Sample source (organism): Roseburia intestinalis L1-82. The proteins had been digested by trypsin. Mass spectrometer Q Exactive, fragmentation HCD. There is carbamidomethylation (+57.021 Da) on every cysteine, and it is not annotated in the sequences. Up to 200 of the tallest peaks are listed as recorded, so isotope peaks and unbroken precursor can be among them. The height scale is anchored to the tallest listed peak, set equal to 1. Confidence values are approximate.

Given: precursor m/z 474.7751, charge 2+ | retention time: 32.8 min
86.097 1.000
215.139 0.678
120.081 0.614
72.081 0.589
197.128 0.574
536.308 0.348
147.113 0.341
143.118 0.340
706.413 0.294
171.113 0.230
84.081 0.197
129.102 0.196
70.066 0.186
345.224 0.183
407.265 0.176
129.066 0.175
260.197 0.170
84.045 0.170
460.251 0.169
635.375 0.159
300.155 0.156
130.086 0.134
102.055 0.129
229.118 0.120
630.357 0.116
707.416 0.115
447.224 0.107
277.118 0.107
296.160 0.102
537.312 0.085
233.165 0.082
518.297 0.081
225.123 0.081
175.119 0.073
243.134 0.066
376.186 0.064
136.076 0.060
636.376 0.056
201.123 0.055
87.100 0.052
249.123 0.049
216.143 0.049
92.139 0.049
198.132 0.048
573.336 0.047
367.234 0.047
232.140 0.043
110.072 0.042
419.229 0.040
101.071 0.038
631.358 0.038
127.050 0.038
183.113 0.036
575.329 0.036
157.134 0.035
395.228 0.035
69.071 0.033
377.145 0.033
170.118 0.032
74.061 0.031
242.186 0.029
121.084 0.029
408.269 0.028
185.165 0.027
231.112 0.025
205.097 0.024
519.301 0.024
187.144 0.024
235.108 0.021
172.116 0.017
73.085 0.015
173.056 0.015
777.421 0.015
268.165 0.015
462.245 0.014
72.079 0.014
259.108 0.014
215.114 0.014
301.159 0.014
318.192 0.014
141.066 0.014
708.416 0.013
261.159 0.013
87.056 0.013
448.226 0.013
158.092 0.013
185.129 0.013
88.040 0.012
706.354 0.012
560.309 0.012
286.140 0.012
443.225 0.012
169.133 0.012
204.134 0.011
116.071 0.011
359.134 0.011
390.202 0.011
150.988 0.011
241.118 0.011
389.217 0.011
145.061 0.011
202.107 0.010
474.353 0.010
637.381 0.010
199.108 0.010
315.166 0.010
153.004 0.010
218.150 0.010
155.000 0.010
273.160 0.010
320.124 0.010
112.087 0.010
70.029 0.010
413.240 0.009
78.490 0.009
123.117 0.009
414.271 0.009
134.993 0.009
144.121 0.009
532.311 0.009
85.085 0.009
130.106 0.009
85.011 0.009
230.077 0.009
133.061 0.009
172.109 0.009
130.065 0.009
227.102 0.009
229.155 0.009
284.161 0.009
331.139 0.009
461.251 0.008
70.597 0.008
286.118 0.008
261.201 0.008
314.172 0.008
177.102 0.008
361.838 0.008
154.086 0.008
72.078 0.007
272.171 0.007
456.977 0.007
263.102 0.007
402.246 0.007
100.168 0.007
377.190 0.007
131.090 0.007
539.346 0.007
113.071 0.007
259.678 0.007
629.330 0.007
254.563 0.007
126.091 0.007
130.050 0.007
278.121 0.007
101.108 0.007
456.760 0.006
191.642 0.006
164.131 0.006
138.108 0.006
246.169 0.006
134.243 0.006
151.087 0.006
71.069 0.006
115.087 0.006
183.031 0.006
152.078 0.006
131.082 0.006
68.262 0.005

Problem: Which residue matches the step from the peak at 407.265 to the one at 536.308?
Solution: For a gap of 129.043, the match is glutamate (E), with residue mass 129.043.

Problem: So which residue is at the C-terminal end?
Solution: It is lysine (K).

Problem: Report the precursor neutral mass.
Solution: 947.536 Da, found by subtracting 1.00728 from the m/z and multiplying the difference by 2.

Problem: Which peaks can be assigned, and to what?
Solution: 147.113 y1 +K; 260.197 y2 +I; 407.265 y3 +F; 536.308 y4 +E; 635.375 y5 +V; 318.192 y5²⁺; 706.413 y6 +A; 243.134 b2 +EI; 314.172 b3 +A; 413.240 b4 +V; 129.102 y1-H2O; 130.086 y1-NH3; 242.186 y2-H2O; 518.297 y4-H2O; 225.123 b2-H2O; 296.160 b3-H2O; 395.228 b4-H2O; 102.055 a1; 215.139 a2; 143.118 AV-CO internal; 157.134 IA-CO internal; 171.113 AV internal; 185.129 IA internal; 201.123 VE-CO internal; 229.118 VE internal; 233.165 FI-CO internal; 249.123 EF-CO internal; 259.108 EF-H2O internal; 261.159 FI internal; 277.118 EF internal; 300.155 AVE internal; 376.186 VEF internal; 390.202 EFI internal; 447.224 AVEF internal; 72.081 imm. V; 84.045 imm. E-H2O; 84.081 imm. K-NH3; 86.097 imm. L/I; 101.108 imm. K; 120.081 imm. F; 73.085 imm. V isotope; 85.085 imm. K-NH3 isotope; 87.100 imm. L/I isotope; 121.084 imm. F isotope; 131.090 y1-NH3 isotope; 144.121 AV-CO internal isotope; 172.116 AV internal isotope; 216.143 a2 isotope; 261.201 y2 isotope; 278.121 EF internal isotope; 301.159 AVE internal isotope; 377.190 VEF internal isotope; 408.269 y3 isotope; 448.226 AVEF internal isotope; 519.301 y4-H2O isotope; 537.312 y4 isotope; 636.376 y5 isotope; 637.381 y5 2nd isotope; 707.416 y6 isotope; 708.416 y6 2nd isotope

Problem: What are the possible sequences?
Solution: EIAVEFIK, 99%

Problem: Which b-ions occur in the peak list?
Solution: b2, b3 and b4.